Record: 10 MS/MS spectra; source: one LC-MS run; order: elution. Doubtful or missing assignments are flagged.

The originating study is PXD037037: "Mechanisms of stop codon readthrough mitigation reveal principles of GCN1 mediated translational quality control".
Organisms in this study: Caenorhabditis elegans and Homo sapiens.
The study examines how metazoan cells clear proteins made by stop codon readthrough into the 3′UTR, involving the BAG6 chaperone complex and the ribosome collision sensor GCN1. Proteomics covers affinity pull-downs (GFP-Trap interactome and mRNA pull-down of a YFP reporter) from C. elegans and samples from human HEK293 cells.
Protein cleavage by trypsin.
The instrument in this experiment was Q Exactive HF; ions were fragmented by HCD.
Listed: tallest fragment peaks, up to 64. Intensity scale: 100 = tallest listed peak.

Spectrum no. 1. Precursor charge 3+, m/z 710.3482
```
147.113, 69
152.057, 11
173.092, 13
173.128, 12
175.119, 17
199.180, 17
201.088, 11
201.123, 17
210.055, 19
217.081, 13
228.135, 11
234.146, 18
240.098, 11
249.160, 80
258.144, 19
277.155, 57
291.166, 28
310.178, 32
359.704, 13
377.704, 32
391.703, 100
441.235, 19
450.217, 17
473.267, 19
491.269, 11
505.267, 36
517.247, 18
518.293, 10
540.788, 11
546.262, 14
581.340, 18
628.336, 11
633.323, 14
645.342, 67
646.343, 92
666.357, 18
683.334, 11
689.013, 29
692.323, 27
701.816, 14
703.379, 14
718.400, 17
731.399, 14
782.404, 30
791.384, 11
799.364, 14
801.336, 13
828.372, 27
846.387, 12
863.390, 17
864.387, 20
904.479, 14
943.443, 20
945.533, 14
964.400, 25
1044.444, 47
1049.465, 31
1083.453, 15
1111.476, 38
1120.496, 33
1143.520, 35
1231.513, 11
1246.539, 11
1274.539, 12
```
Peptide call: M[+15.9949]REIVHVQAGQC[+57.0215]GN[+0.9840]QIGSK [95%]
Matched intensity: 40%
Fragment assignments: 391.70 [b6++], 147.11 [y1], 645.34 [b5], 505.27 [b8++], 1120.50 [y11], 1049.47 [y10], 782.40 [b6], 689.01 [parent-CH4SO+++], 291.17 [y3], 864.39 [y8], 441.24 [b7++], 258.14 [y5-NH3++], 581.34 [b5-CH4SO], 234.15 [y2], 718.40 [b6-CH4SO], 863.39 [b15++], 633.32 [b11++], 546.26 [b4], 799.36 [b14++], 846.39 [y8-H2O], 540.79 [b9++]

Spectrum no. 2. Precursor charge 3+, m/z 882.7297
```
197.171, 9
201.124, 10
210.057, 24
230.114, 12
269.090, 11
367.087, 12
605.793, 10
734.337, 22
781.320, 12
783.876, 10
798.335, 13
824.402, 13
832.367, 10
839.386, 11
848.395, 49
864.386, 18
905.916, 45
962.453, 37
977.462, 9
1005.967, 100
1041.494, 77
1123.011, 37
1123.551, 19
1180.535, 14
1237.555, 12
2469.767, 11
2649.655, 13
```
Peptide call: GNNDYASLDEVAGEGSSSSASASASRR at M+1 [90%]
Matched intensity: 74% | Protein's organism: Caenorhabditis elegans
Fragment assignments: 1005.97 [y21++], 1041.49 [y22++], 848.40 [y18++], 905.92 [y19++], 962.45 [y20++], 1123.01 [y23++], 734.34 [y16++], 1180.54 [y24++], 1237.56 [y25++], 230.11 [int. ASA], 839.39 [y18-H2O++], 269.09 [b3-NH3], 783.88 [y17++], 201.12 [int. SL], 605.79 [y13++]

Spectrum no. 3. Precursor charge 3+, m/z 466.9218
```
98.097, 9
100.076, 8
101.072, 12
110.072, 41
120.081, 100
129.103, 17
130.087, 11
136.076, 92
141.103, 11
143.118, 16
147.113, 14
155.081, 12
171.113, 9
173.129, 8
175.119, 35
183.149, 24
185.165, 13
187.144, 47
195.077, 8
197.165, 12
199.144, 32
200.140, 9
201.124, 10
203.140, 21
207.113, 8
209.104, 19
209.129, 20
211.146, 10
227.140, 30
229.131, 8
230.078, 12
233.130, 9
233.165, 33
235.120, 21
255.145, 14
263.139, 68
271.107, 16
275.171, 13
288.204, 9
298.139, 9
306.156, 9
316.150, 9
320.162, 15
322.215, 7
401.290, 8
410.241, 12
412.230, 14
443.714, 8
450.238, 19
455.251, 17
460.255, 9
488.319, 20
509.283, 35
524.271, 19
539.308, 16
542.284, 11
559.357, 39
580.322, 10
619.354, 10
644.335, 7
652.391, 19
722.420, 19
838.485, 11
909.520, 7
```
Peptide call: FLNDASVLHNLR [75%]
Fragment assignments: 120.08 [imm. F], 110.07 [imm. H], 175.12 [y1], 233.17 [a2], 652.39 [y5], 539.31 [y4], 838.49 [y7], 288.20 [y2], 909.52 [y8]

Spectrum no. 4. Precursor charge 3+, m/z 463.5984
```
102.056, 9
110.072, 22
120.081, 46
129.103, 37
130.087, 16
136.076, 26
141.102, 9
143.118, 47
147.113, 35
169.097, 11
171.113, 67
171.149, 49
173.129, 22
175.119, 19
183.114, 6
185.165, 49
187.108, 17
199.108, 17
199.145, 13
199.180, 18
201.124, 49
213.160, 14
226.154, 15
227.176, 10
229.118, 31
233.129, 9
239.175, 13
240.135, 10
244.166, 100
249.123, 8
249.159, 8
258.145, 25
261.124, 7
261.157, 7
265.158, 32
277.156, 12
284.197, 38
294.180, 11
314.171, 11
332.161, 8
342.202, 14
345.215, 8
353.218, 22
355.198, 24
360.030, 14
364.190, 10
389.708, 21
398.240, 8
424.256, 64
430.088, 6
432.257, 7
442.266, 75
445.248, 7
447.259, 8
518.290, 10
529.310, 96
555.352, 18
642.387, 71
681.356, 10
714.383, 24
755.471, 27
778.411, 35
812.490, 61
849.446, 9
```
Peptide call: VVDLLAPYAK[+58.0055]GGK [75%]
Fragment assignments: 171.15 [a2], 129.10 [y1-H2O], 778.41 [y7], 147.11 [y1], 136.08 [imm. Y], 389.71 [y7++], 187.11 [y2-NH3], 130.09 [y1-NH3], 199.15 [b2], 314.17 [b3], 681.36 [y6], 518.29 [y5], 849.45 [y8], 447.26 [y4], 261.16 [y3]

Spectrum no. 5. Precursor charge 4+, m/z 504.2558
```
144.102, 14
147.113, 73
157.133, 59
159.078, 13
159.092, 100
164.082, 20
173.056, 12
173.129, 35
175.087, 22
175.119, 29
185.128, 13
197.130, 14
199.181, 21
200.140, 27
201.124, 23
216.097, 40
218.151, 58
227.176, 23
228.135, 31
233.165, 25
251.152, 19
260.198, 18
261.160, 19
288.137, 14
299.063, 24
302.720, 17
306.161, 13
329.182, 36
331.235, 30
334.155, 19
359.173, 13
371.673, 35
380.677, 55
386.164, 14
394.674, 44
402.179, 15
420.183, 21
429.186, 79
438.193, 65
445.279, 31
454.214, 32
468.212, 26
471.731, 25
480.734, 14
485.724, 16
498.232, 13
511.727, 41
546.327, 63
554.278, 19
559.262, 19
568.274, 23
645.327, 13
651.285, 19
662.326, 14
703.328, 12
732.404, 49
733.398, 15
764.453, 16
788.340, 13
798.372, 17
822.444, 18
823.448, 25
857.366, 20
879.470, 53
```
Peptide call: FN[+0.9840]GGGHINHSIFWTNLAK [90%]; else FNGGGHIN[+0.9840]HSIFWTNLAK [5%]
The peaks do not settle the modification site.
Matched intensity: 37%
Fragment assignments, assuming the first: 159.09 [imm. W], 147.11 [y1], 546.33 [y5], 218.15 [y2], 879.47 [y7], 732.40 [y6], 511.73 [b10++], 329.18 [int. TNL], 445.28 [y4], 331.24 [y3], 200.14 [y2-H2O], 468.21 [b9++], 201.12 [y2-NH3], 568.27 [b11++], 559.26 [b11-H2O++], 402.18 [int. WTN]

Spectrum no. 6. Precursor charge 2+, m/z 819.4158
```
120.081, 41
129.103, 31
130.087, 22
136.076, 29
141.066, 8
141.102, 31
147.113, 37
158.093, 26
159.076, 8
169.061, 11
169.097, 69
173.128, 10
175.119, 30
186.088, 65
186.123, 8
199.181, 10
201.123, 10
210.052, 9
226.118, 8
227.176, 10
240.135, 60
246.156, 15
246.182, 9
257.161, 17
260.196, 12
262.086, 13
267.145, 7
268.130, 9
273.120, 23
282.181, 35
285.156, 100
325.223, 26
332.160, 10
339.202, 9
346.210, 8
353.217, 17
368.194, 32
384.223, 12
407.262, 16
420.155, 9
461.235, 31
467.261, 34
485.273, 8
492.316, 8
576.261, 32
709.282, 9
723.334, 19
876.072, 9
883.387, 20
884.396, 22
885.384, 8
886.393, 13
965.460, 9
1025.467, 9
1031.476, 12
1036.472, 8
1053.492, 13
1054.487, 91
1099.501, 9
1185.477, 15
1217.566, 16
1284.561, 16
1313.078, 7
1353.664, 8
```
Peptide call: NAVVTVPAYFN[+0.9840]DAQK [99%]
Matched intensity: 60% | Protein's organism: Caenorhabditis elegans
Fragment assignments: 285.16 [b3], 1054.49 [y9], 169.10 [int. PA], 186.09 [b2], 120.08 [imm. F], 147.11 [y1], 467.26 [b5-H2O], 576.26 [y5], 141.10 [int. PA-CO], 461.24 [y4], 129.10 [y1-H2O], 136.08 [imm. Y], 158.09 [a2], 130.09 [y1-NH3], 723.33 [y6], 257.16 [a3], 886.39 [y7], 384.22 [b4], 169.06 [b2-NH3], 201.12 [int. VT], 173.13 [int. VT-CO], 332.16 [int. PAY], 709.28 [int. PAYFN[+0.9840]D], 268.13 [b3-NH3], 346.21 [y3], 1353.66 [y12], 485.27 [b5], 1036.47 [y9-H2O], 267.15 [b3-H2O]

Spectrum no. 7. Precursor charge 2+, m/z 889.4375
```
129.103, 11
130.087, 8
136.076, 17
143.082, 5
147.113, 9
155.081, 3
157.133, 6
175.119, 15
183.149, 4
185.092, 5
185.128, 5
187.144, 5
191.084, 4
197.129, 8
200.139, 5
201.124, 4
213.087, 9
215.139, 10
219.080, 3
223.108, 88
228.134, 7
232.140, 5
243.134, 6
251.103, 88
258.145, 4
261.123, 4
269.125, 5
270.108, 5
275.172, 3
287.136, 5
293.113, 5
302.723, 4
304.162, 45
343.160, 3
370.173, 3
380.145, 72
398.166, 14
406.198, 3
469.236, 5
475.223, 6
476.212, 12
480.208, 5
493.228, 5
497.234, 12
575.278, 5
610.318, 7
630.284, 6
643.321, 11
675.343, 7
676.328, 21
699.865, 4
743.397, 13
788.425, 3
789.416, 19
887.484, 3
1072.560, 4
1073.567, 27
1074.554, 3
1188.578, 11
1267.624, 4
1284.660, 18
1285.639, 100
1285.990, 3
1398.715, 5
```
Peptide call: SYELPDGQVITVGN[+0.9840]ER [99%]
Matched intensity: 83%
Fragment assignments: 1285.64 [y12], 251.10 [b2], 223.11 [a2], 380.15 [b3], 304.16 [y2], 1073.57 [y10], 676.33 [y6], 789.42 [y7], 1284.66 [b12-H2O], 136.08 [imm. Y], 175.12 [y1], 398.17 [int. PDGQ], 476.21 [y4], 497.23 [int. PDGQV], 643.32 [y12++], 1188.58 [y11], 215.14 [int. IT], 213.09 [int. PD], 197.13 [int. IT-H2O], 228.13 [int. QV], 610.32 [int. PDGQVI], 475.22 [b4-H2O], 243.13 [int. EL], 1398.72 [y13], 575.28 [y5], 293.11 [int. YE], 200.14 [int. QV-CO], 287.14 [y2-NH3], 185.09 [int. PD-CO], 187.14 [int. IT-CO], 493.23 [b4], 270.11 [int. PDG], 201.12 [int. TV], 699.87 [y13++], 1267.62 [y12-H2O], 258.15 [int. TVG], 406.20 [int. YEL]

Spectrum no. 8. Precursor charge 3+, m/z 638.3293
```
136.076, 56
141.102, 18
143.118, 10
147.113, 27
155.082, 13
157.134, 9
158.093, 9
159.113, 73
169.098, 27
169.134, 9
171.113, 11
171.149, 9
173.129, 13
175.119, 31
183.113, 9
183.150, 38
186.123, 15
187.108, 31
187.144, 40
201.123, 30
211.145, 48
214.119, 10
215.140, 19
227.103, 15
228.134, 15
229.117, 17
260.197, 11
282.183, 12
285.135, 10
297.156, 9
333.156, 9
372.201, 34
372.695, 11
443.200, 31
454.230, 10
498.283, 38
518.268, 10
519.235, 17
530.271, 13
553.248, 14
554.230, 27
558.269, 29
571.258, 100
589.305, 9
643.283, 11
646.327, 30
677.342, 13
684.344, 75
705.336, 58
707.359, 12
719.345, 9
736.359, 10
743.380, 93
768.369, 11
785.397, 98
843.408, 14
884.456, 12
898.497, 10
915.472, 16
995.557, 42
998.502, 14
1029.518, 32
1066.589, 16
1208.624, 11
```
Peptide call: SVYAHFPINVTLQD[-18.0106]GNR [85%]
Matched intensity: 65% | Protein's organism: Caenorhabditis elegans
Fragment assignments: 571.26 [y5], 785.40 [y7], 684.34 [y6], 159.11 [a2], 705.34 [b6], 136.08 [imm. Y], 211.15 [int. PI], 187.14 [int. TL-CO], 183.15 [int. PI-CO], 1029.52 [b9], 187.11 [b2], 175.12 [y1], 443.20 [y4], 201.12 [int. VT], 558.27 [b5], 169.10 [b2-H2O], 554.23 [y5-NH3], 215.14 [int. TL], 519.24 [int. YAHF], 915.47 [b8], 186.12 [int. NV-CO], 228.13 [int. IN], 553.25 [y5-H2O], 998.50 [y9], 530.27 [a5], 677.34 [a6], 173.13 [int. VT-CO], 884.46 [y8], 768.37 [y7-NH3], 285.14 [int. HF], 214.12 [int. NV], 183.11 [int. VT-H2O], 158.09 [y1-NH3]

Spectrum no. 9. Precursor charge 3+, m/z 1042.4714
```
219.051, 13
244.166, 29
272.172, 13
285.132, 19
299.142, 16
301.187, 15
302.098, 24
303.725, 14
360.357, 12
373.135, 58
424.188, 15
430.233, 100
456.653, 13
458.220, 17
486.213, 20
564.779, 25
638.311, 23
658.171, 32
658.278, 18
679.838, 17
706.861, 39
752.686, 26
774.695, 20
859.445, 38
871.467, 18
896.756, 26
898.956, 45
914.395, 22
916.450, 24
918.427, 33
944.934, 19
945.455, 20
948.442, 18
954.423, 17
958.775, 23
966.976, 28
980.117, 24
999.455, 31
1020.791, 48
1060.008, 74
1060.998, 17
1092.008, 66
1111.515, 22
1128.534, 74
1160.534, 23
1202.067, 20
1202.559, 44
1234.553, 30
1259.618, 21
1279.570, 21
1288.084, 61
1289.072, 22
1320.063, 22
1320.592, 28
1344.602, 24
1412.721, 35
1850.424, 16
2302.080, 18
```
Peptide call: ADADLGDFHGETPYNVM[+15.9949]FGPDIC[+57.0215]GPTRR at M+1 [70%]; else ADADLGDFHGETP[+15.9949]YNVMFGPDIC[+57.0215]GPTRR at M+1 [20%]
The peaks do not settle the modification site.
Protein's organism: Caenorhabditis elegans
Fragment assignments, assuming the first: 430.23 [y7++], 1060.01 [y19-CH4SO++], 1128.53 [y20-CH4SO++], 1092.01 [y19++], 373.14 [b4], 1020.79 [parent-CH4SO+++], 859.45 [y7], 564.78 [y10++], 916.45 [y16-CH4SO++], 302.10 [int. DAD], 638.31 [y11++], 1160.53 [y20++], 1111.52 [y10-NH3], 486.21 [b5], 658.28 [b7], 948.44 [y16++], 2302.08 [y20-H2O], 458.22 [a5]

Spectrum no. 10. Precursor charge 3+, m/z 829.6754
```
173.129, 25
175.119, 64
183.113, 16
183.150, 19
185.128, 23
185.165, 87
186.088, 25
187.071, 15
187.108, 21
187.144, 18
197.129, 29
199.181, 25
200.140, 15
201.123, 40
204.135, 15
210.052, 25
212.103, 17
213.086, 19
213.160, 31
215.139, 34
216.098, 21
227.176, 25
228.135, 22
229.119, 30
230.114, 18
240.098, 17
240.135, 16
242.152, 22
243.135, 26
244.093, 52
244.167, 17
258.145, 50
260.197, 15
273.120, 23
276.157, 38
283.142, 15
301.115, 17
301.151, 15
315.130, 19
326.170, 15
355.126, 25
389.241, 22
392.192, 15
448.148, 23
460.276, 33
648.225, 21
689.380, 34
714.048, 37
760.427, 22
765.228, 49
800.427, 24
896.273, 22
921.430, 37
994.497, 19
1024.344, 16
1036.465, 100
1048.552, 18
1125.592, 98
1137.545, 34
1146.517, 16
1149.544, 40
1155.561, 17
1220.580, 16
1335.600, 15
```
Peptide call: NADM[+15.9949]SDDMQQDAIDC[+57.0215]ATQ[+0.9840]ALEK [65%]
Fragment assignments: 1036.47 [y9], 258.15 [y2-H2O], 765.23 [b7], 1149.54 [y10], 276.16 [y2], 921.43 [y8], 460.28 [y4], 186.09 [b2], 273.12 [a3], 448.15 [b4], 389.24 [y3], 896.27 [b8], 315.13 [int. QDA], 301.12 [b3], 1024.34 [b9], 1220.58 [y11], 1335.60 [y12]